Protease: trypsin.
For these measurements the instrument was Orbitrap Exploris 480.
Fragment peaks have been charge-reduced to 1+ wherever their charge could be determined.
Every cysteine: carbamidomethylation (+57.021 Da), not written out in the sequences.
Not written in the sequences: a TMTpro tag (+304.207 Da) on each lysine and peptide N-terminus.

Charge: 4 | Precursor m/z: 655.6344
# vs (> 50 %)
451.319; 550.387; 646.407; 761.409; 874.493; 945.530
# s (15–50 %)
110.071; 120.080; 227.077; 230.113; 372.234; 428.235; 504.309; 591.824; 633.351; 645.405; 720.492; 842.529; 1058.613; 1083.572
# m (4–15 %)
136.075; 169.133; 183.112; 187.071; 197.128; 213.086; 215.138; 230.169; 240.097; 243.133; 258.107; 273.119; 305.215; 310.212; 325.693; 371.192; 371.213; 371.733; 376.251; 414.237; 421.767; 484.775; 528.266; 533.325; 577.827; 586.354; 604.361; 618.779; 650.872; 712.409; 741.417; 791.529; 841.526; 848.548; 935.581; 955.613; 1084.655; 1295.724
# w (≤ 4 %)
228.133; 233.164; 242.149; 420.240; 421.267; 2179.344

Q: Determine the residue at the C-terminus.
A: K (lysine).

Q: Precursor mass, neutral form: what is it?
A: 2618.508 Da. Working: subtract the proton mass 1.00728 from the m/z, then multiply by 4.

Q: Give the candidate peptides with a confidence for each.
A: AQEQLALIEVEGVSGAGLVK
Confidence: very high, 99%
Runners-up: n/a

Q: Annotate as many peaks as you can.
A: 187.071 EG internal | 215.138 IE-CO internal | 230.113 QE-CO internal | 240.097 QE-H2O internal | 242.149 QL internal | 243.133 IE internal | 258.107 QE internal | 273.119 SGAG internal | 305.215 cleaved tag | 371.192 EQL internal | 376.251 b1 | 451.319 y1 | 504.309 b2 | 550.387 y2 | 633.351 b3 | 720.492 y4 | 761.409 b4 | 791.529 y5 | 848.548 y6 | 874.493 b5 | 935.581 y7 | 945.530 b6 | 1058.613 b7

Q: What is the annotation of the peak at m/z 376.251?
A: m/z 376.251, ion b1, the first residue (A), charge 1+.

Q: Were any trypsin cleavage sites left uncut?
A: Zero missed sites.

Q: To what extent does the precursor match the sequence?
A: The calculated m/z comes out at 655.6358, for an error of -2.1 ppm.